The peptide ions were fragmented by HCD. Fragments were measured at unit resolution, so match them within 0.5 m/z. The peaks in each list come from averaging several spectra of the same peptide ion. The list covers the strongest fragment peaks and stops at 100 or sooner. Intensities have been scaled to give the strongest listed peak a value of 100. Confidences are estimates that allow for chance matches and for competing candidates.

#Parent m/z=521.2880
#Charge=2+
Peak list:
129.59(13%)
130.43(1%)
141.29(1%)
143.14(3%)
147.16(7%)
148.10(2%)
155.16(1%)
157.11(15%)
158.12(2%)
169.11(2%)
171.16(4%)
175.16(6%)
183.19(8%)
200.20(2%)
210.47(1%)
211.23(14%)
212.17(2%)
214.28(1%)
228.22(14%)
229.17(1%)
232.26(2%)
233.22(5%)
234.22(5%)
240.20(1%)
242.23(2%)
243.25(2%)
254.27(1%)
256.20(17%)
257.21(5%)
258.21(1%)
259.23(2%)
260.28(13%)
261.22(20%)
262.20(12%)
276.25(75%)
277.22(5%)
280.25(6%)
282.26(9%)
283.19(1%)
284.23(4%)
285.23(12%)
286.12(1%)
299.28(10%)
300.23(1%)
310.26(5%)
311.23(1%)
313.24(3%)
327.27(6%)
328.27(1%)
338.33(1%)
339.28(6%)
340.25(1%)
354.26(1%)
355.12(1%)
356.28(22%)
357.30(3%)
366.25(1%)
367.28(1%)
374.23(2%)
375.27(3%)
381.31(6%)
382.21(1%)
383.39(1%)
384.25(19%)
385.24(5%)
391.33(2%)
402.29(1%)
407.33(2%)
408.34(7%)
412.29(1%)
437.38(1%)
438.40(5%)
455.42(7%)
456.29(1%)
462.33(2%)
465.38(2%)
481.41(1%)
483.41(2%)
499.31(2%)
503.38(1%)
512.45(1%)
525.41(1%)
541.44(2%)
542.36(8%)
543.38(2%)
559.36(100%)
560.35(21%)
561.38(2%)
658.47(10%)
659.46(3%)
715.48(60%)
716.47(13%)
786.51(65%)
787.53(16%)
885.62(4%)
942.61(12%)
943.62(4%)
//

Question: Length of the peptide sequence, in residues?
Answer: The peptide is 11 residues long.

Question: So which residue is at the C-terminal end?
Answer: R (arginine).

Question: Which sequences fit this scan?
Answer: VGVAGVPADTR (high)

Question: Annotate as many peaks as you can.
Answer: 559.36 -> y5 | 276.25 -> y2 | 786.51 -> y8 | 715.48 -> y7 | 356.28 -> a5 | 560.35 -> y5 13C | 384.25 -> b5 | 256.20 -> b3 | 787.53 -> y8 13C | 157.11 -> b2 | 228.22 -> a3 | 716.47 -> y7 13C | 942.61 -> y10 | 658.47 -> y6 | 299.28 -> a4 | 542.36 -> y5-NH3 | 455.42 -> a6 | 175.16 -> y1 | 327.27 -> b4 | 280.25 -> y5++ | 385.24 -> b5 13C | 885.62 -> y9 | 943.62 -> y10 13C | 659.46 -> y6 13C | 483.41 -> b6 | 391.33 -> y3 | 374.23 -> y3-NH3 | 462.33 -> y4 | 259.23 -> y2-NH3 | 543.38 -> y5-NH3 13C